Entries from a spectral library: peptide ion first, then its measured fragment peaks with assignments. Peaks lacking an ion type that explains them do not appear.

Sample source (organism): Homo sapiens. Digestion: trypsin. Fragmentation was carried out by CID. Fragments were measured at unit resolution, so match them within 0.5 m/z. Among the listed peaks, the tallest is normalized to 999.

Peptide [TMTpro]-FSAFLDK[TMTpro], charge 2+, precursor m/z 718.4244
424.22 (93) [a1]
451.24 (965) [y1]
539.31 (147) [b2]
540.46 (40) [b2+i]
566.30 (227) [y2]
592.32 (48) [b3-18]
610.31 (234) [b3]
611.15 (71) [b3+i]
679.41 (266) [y3]
680.38 (40) [y3+i]
709.41 (194) [parent-18(2+)]
757.36 (316) [b4]
758.44 (47) [b4+i]
826.41 (220) [y4]
827.38 (98) [y4+i]
870.47 (264) [b5]
871.32 (70) [b5+i]
897.54 (141) [y5]
984.51 (516) [y6]
985.47 (999) [b6]
986.45 (239) [b6+i]
P(correct): 90%

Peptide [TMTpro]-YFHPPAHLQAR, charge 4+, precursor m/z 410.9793
246.16 (51) [y2]
297.16 (176) [y8(3+)]
312.68 (46) [y5(2+)]
348.17 (23) [y6(2+)]
357.14 (20) [y3-17]
374.21 (137) [y3]
375.18 (32) [y3+i]
376.64 (255) [b3(2+)]
396.66 (137) [y7(2+)]
445.22 (999) [y8(2+)]
468.26 (61) [b1]
487.27 (118) [y4]
488.27 (38) [y4+i]
509.21 (115) [b6(2+)]
577.74 (174) [b7(2+)]
615.33 (402) [b2]
616.28 (113) [b2+i]
624.36 (19) [y5]
752.35 (90) [b3]
753.33 (24) [b3+i]
792.38 (21) [y7]
P(correct): 99%

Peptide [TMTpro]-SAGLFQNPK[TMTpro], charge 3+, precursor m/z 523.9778
274.70 (348) [y2(2+)]
331.69 (83) [y3(2+)]
390.71 (102) [b5(2+)]
395.73 (59) [y4(2+)]
451.33 (204) [y1]
452.27 (51) [y1+i]
454.72 (102) [b6(2+)]
511.74 (733) [b7(2+)]
518.23 (168) [parent-18(3+)]
548.37 (999) [y2]
633.31 (170) [b4]
634.27 (83) [b4+i]
662.42 (83) [y3]
663.31 (39) [y3+i]
780.40 (111) [b5]
781.45 (47) [b5+i]
908.46 (55) [b6]
909.45 (39) [b6+i]
1022.51 (94) [b7]
P(correct): 98%

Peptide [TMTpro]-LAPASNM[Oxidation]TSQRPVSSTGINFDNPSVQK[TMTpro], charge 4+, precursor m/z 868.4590
431.78 (277) [y5(2+)]
451.33 (361) [y1]
561.40 (133) [y2-18]
579.41 (999) [y2]
580.39 (361) [y2+i]
678.47 (231) [y3]
837.94 (462) [b13(2+)]
924.98 (101) [b15(2+)]
975.49 (128) [b16(2+)]
1003.94 (89) [b17(2+)]
1060.53 (557) [b18(2+)]
1117.56 (166) [b19(2+)]
1191.06 (142) [b20(2+)]
1248.55 (229) [b21(2+)]
1305.59 (610) [b22(2+)]
P(correct): 99%